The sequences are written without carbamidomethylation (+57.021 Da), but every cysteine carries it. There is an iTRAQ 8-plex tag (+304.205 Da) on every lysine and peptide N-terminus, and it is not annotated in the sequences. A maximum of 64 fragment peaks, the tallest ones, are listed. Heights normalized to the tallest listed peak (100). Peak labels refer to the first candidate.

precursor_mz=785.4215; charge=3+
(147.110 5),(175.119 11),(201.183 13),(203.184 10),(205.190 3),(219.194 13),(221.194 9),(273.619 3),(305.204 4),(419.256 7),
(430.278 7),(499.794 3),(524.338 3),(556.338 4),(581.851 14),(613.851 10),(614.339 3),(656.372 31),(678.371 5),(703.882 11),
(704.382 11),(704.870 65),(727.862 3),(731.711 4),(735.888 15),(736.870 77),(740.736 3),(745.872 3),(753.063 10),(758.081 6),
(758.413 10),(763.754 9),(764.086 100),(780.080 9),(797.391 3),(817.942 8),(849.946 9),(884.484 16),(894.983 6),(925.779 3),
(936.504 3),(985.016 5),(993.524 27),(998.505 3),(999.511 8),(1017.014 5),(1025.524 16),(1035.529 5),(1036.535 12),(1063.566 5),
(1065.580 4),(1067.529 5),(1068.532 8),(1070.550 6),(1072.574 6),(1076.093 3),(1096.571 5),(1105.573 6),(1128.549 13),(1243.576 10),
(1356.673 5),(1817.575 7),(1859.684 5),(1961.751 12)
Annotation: 175.119 -> y1, 430.278 -> y4, 656.372 -> y6, 884.484 -> y8, 999.511 -> y9, 1128.549 -> y10, 1243.576 -> y11, 1356.673 -> y12, 894.983 -> y13^2, 419.256 -> b1, 499.794 -> b3^2, 556.338 -> b4^2, 613.851 -> b5^2, 678.371 -> b6^2, 735.888 -> b7^2, 849.946 -> b9^2, 998.505 -> b12^2, 764.086 -> precursor-CH4SO^3
Call: NM[+15.9949]KLDEDVEPEAIAR
Confidence in the match: very high
Chemical formula: C86[13C]14H168N26[15N]2O34S; Theoretical neutral mass: 2353.2409 Da; Error: +0.8 ppm; Cleavages seen: 11 of 14; Residues the ladder does not order: V8-E9, P10-E11, I13-A14

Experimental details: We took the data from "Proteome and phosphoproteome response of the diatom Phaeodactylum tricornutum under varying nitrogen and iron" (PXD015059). Organism(s): Phaeodactylum tricornutum. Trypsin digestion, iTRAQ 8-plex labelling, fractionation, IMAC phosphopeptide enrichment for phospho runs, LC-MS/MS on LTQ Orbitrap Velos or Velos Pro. Sample conditions: material: cells; fraction: fraction 2. The instrument used was LTQ Orbitrap Velos.